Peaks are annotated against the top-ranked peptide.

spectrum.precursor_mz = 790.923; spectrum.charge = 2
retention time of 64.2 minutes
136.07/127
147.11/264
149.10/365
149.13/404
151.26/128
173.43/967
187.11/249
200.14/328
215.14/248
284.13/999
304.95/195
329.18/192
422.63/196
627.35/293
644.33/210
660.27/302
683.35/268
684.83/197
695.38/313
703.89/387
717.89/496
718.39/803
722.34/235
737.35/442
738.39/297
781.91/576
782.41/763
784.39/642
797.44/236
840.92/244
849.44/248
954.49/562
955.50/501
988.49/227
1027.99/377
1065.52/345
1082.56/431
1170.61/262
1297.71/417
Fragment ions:
  200.14 b2
  215.14 LT internal
  284.13 y2
  329.18 b3
  627.35 b6
  683.35 y6
  717.89 b14++
  718.39 b14++ 13C
  781.91 p-H2O++
  782.41 p-NH3++
  784.39 y7
  954.49 y9
  1065.52 y10-NH3
  1082.56 y10
  1297.71 b13
Putative IDs:
1. AKEGIQGLTGTQIHQ (0.99)
Monoisotopic mass: 1579.8318 Da | Share of listed intensity explained: 50% | Cleavages seen: 8 of 14 | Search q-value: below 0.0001 | Protein match: Carbamate kinase (arcC, A0ABV1D6Q6) | Order not shown by the fragments: A1-K2, G4-I5, G7-L8, G10-I13

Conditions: The protease used was trypsin. Measurements were performed with Orbitrap Fusion as the instrument.